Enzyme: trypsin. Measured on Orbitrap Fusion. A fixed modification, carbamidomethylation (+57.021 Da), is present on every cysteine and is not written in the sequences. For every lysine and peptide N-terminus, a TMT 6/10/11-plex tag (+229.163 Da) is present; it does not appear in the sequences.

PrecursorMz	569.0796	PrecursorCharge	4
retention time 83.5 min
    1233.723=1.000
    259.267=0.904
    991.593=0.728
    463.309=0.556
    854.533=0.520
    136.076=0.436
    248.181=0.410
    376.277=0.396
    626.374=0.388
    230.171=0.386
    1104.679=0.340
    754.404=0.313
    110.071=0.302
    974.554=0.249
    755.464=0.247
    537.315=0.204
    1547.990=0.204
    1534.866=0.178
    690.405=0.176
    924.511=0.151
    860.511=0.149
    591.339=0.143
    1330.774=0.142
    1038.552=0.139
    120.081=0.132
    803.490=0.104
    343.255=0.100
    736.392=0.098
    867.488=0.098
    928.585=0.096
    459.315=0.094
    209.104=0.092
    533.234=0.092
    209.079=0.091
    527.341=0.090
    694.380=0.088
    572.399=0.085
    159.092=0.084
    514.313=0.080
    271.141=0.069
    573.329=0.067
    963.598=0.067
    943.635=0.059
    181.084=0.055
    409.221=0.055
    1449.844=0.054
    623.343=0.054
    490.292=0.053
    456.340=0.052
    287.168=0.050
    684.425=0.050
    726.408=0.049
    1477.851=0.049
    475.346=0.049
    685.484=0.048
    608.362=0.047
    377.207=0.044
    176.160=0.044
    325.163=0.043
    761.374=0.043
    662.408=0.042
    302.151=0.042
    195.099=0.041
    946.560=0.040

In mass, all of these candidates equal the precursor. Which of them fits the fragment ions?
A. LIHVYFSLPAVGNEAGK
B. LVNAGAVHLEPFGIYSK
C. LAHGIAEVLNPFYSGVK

The peptide is LVNAGAVHLEPFGIYSK (B).

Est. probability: 0.99
Matched peaks: 376.277 (y1); 463.309 (y2); 626.374 (y3); 573.329 (y14+++); 343.255 (b1); 684.425 (b5); 755.464 (b6); 854.533 (b7); 991.593 (b8); 1104.679 (b9); 1233.723 (b10); 1330.774 (b11); 1477.851 (b12); 1534.866 (b13); 608.362 (y3-H2O); 963.598 (a8); 1449.844 (a12); 302.151 (int. PFG); 110.071 (Imm-H); 120.081 (Imm-F); 136.076 (Imm-Y); 230.171 (cleaved tag)